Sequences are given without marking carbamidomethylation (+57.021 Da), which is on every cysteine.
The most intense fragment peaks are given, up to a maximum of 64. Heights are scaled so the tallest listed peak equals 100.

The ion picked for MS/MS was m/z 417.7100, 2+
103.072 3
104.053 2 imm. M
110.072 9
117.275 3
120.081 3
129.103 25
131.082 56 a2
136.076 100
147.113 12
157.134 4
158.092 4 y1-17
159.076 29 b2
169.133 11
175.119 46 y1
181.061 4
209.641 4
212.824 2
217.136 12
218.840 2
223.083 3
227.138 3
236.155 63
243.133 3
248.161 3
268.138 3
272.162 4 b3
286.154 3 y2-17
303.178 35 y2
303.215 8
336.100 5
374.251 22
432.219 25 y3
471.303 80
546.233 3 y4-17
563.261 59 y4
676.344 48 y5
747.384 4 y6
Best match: SALMEQR
Reliability: firm, 99%
PTMs: none
Calculated mass: 833.4065 Da
Error: -1.3 ppm
Cleavages seen: 6 of 6
Source protein: Protein JTB (JTB, O76095)

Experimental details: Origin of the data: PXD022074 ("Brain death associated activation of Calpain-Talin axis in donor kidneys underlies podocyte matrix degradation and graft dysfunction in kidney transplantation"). The sample comes from Homo sapiens. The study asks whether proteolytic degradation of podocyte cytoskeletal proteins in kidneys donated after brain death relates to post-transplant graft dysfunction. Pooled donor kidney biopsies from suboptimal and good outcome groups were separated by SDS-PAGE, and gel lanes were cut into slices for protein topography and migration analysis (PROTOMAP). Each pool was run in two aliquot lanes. Sample conditions: run type: fraction series; material: kidney cortex biopsy, pooled; fraction: gel slice 22. Protein digestion was performed with trypsin. For these measurements the instrument was Q Exactive HF.